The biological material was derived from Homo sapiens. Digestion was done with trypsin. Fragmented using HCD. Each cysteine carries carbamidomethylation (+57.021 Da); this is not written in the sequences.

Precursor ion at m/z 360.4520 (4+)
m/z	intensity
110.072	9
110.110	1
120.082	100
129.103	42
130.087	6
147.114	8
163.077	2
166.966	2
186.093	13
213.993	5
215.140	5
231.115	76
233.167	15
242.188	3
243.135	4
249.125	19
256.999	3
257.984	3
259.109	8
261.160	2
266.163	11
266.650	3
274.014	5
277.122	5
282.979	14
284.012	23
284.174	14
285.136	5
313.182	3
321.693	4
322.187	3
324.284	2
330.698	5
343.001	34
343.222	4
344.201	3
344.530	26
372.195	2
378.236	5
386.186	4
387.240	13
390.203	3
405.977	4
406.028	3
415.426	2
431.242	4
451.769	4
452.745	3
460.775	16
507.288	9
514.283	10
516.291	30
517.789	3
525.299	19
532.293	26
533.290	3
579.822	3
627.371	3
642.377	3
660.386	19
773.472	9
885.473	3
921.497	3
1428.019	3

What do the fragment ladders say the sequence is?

Precursor m/z 360.4520, charge 4+, neutral mass 1437.779 Da.

y series from the C-terminal end, starting value H2O + H+ (19.018):
y1 147.114: +128.096 = K
y2 284.174: +137.060 = H
y3 431.242: +147.068 = F
y4 532.293: +101.051 = T
y5 660.386: +128.093 = K
y6 773.472: +113.086 = L/I
Gap from the last y ion to MH+: 665.31 = a stretch that the mass alone does not identify

b ladder (N-terminus first), start = proton (1.007):
b2 277.122: +276.115 = a gap, perhaps E + F
b3 390.203: +113.081 = L/I

Between the cleavages of b 390.203 and y 773.472, by the precursor mass: 276.12 = a gap, perhaps E + F

The steps fix [276.115]L[276.12]LKTFHK, where a mass stands for residues that they leave open. L is written for L/I.

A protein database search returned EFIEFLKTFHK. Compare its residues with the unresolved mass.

The gap of 276.115 is EF, calculated 276.111.
The gap of 276.12 is EF, calculated 276.111.
Its calculated mass is 1437.766 Da, and the precursor gives 1437.779.

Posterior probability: 0.99
Ions assigned:
120.082: imm F
129.103: y1-H2O
516.291: y8-H2O^2+
532.293: y4
660.386: y5
525.299: y8^2+
249.125: a2
460.775: y7^2+
233.167: internal FI-CO
284.174: y2
387.240: y6^2+
266.163: y2-H2O
514.283: y4-H2O
110.072: imm H
773.472: y6
259.109: b2-H2O
147.114: y1
130.087: y1-NH3
378.236: y6-H2O^2+
215.140: internal IE-CO
277.122: b2
330.698: y5^2+
285.136: internal FH
431.242: y3
321.693: y5-H2O^2+
386.186: internal TFH
243.135: internal IE
451.769: y7-H2O^2+
242.188: internal LK
322.187: y5-NH3^2+
642.377: y5-H2O
390.203: b3
266.650: y4^2+
372.195: b3-H2O
261.160: internal FI